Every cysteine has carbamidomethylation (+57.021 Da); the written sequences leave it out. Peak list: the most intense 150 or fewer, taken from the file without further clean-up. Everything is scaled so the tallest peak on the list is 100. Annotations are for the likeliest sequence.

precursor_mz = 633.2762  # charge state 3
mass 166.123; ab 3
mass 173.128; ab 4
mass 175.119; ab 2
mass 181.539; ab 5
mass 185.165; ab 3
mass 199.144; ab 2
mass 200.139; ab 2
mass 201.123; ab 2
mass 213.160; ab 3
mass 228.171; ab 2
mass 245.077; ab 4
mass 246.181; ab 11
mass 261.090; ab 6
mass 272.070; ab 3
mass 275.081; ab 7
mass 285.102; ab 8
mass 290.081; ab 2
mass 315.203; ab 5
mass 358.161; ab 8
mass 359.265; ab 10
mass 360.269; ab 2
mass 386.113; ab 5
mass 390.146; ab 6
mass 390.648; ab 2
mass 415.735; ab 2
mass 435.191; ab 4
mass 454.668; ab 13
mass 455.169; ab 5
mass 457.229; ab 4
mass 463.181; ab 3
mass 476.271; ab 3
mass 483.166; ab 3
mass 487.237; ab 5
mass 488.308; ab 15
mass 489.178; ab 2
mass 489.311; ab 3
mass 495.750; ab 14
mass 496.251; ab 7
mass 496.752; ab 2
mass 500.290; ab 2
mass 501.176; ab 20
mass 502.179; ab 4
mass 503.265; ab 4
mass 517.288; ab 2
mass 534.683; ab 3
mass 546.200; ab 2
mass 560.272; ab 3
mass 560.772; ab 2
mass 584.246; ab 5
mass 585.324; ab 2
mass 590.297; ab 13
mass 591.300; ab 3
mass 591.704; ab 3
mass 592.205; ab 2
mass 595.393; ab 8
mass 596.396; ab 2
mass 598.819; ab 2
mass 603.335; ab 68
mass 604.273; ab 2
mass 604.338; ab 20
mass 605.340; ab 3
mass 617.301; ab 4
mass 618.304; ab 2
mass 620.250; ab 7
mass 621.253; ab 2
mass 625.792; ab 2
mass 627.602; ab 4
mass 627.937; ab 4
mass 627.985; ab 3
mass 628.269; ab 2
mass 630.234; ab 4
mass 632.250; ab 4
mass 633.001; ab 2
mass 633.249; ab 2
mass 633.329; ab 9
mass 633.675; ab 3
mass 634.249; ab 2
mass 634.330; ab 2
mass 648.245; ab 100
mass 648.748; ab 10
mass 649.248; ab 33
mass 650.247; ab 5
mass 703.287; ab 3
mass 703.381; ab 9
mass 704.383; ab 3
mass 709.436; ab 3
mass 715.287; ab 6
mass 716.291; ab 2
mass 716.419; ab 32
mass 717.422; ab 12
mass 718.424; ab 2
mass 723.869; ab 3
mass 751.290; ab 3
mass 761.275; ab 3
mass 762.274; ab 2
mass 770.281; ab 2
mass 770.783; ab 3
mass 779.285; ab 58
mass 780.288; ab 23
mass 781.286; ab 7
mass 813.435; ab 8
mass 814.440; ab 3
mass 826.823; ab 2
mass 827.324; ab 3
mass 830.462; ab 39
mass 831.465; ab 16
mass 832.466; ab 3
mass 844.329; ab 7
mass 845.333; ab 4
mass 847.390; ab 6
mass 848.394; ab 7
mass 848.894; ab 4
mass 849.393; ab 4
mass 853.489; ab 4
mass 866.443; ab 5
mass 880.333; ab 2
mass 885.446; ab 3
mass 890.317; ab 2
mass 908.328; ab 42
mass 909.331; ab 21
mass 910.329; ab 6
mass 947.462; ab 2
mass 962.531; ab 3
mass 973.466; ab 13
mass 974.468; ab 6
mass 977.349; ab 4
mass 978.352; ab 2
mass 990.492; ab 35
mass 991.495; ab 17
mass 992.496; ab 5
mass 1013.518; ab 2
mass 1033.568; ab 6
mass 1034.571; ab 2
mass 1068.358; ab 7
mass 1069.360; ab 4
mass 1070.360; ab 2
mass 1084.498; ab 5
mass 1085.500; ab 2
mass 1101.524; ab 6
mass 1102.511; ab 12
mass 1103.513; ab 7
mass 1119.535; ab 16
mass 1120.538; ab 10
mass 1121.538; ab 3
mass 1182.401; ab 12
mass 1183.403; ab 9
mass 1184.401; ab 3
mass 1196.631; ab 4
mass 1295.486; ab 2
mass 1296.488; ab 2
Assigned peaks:
internal LV-CO 185.165
internal LV 213.160
y2-H2O 228.171
internal N(+0.98)E 245.077
y2 246.181
internal ME 261.090
internal EC-H2O 272.070
internal CN 275.081
b2 285.102
internal EC 290.081
internal LN(+0.98)E 358.161
y3 359.265
y3 M+1 360.269
b6++ 390.146
b6++ M+1 390.648
y7++ 415.735
b7++ 454.668
b7++ M+1 455.169
internal N(+0.98)ELV 457.229
b4-H2O 483.166
y8-NH3++ 487.237
y4 488.308
y4 M+1 489.311
y8++ 495.750
y8++ M+1 496.251
y8++ M+2 496.752
b4 501.176
b4 M+1 502.179
b8++ 534.683
y9++ 560.272
y9++ M+1 560.772
b5-CH4SO 584.246
y5-H2O 585.324
b9++ 591.704
b9++ M+1 592.205
y5 603.335
y5 M+1 604.338
y5 M+2 605.340
a5 620.250
a5 M+1 621.253
y10++ 625.792
precursor-NH3+++ 627.602
precursor-NH3+++ M+1 627.937
precursor-NH3+++ M+2 628.269
b5-H2O 630.234
b5 648.245
b5 M+1 649.248
b5 M+2 650.247
b6-CH4SO 715.287
b6-CH4SO M+1 716.291
y6 716.419
y6 M+1 717.422
y6 M+2 718.424
a6 751.290
b6-H2O 761.275
b6-H2O M+1 762.274
b12++ 770.281
b12++ M+1 770.783
b6 779.285
b6 M+1 780.288
b6 M+2 781.286
y7-NH3 813.435
y7-NH3 M+1 814.440
b13++ 826.823
b13++ M+1 827.324
y7 830.462
y7 M+1 831.465
y7 M+2 832.466
b7-CH4SO 844.329
b7-CH4SO M+1 845.333
a7 880.333
b7-H2O 890.317
b7 908.328
b7 M+1 909.331
b7 M+2 910.329
y8-NH3 973.466
y8-NH3 M+1 974.468
y8 990.492
y8 M+1 991.495
y8 M+2 992.496
b8 1068.358
b8 M+1 1069.360
b8 M+2 1070.360
y9-H2O 1101.524
y9-NH3 1102.511
y9-NH3 M+1 1103.513
y9 1119.535
y9 M+1 1120.538
y9 M+2 1121.538
b9 1182.401
b9 M+1 1183.403
b9 M+2 1184.401
b10 1295.486
b10 M+1 1296.488
Ranking:
1. HM(+15.99)SEFMECNLN(+0.98)ELVK [almost certain]
Modified residues: oxidation on M2 and deamidation on N11 | Formula: C79H124N20O28S3 | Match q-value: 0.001 | Source protein: Proteasome subunit alpha type-1 (PSMA1, P25786) | Location: 175-189 | Organism: Homo sapiens | Neutral mass: 1896.807 Da

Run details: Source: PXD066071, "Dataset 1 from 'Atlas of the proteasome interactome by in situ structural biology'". The biological material was derived from Homo sapiens. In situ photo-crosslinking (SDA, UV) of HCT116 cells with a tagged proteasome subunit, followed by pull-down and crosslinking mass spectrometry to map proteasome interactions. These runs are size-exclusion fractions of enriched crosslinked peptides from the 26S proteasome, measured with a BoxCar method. Recorded for this sample: treatment: in situ SDA crosslinking with UV; fraction: SEC fraction 8. The proteins had been digested by trypsin. What were the spectra measured on? Orbitrap Eclipse.